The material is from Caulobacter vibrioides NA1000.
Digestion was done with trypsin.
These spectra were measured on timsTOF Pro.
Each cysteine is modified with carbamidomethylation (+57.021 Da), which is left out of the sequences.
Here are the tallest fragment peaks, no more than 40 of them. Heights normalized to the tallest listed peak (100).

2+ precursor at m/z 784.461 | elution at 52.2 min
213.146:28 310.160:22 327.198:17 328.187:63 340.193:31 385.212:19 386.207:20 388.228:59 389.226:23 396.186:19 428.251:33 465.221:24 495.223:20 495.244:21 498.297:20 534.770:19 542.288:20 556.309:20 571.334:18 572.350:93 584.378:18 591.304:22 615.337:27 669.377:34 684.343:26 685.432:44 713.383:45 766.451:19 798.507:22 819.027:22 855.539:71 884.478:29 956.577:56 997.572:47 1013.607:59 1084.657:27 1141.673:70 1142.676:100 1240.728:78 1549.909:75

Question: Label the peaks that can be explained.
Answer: 388.228: y_4; 572.350: y_6; 685.432: y_7; 798.507: y_8; 855.539: y_9; 956.577: y_10; 1013.607: y_11; 1084.657: y_12; 1141.673: y_13; 571.334: y_13++; 1240.728: y_14; 328.187: b_3; 713.383: b_8; 498.297: y_11-H2O++; 669.377: y_15-H2O++

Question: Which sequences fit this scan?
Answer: VLDVGAGTGLLAIAAAR 99%

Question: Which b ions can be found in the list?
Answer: b3 and b8.

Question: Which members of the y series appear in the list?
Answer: y4, y6, y7, y8, y9, y10, y11, y12, y13 and y14.